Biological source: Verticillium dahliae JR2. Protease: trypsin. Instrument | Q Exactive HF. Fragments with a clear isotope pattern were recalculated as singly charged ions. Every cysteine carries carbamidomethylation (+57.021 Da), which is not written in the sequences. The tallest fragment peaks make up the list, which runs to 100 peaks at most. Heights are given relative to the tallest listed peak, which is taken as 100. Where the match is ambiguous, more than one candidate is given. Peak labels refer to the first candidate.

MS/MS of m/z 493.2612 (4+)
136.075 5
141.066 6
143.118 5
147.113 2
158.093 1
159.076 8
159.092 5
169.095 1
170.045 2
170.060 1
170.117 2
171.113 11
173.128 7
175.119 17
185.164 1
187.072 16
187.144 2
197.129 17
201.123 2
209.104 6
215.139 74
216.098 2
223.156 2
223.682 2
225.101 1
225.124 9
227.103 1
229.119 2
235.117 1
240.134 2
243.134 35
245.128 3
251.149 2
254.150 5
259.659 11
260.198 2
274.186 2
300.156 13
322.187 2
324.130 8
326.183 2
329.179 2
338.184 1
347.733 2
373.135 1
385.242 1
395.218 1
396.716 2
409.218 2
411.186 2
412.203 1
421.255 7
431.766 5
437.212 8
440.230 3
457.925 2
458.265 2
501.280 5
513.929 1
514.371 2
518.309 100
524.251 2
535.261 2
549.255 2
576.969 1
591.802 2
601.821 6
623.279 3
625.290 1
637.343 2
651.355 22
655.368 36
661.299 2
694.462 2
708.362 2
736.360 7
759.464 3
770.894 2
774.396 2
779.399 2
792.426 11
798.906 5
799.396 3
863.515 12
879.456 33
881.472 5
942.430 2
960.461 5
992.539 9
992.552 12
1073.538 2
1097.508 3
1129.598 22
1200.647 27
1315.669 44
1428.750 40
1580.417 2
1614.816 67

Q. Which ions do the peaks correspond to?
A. 518.309 -> y4+ | 215.139 -> a2+ | 1614.816 -> y14+ | 1315.669 -> b12+ | 1428.750 -> y12+ | 655.368 -> b6+ | 243.134 -> b2+ | 879.456 -> y7+ | 1200.647 -> y10+ | 1129.598 -> y9+ | 175.119 -> y1+ | 187.072 -> internal GE | 300.156 -> internal ELG | 259.659 -> y4++ | 792.426 -> y6+ | 171.113 -> internal LG | 225.124 -> b2-H2O+ | 992.539 -> y8+ | 159.076 -> internal GE-CO | 324.130 -> internal DAH | 437.212 -> internal IDAH | 173.128 -> internal LS-CO | 421.255 -> y3+ | 209.104 -> internal AH | 501.280 -> y4-NH3+ | 143.118 -> internal LG-CO | 798.906 -> y14-H2O++ | 245.128 -> internal PF | 799.396 -> y14-NH3++ | 440.230 -> y7++ | 251.149 -> y4-NH3++ | 201.123 -> internal LS | 409.218 -> internal AHLS | 779.399 -> y13++ | 274.186 -> y2+ | 770.894 -> y13-NH3++ | 322.187 -> internal AHL | 229.119 -> internal ID | 396.716 -> y6++ | 235.117 -> internal HP | 338.184 -> internal HLS | 158.093 -> y1-NH3+

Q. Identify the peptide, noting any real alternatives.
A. IELGEIDAHLSHHPFVR
How sure: 99%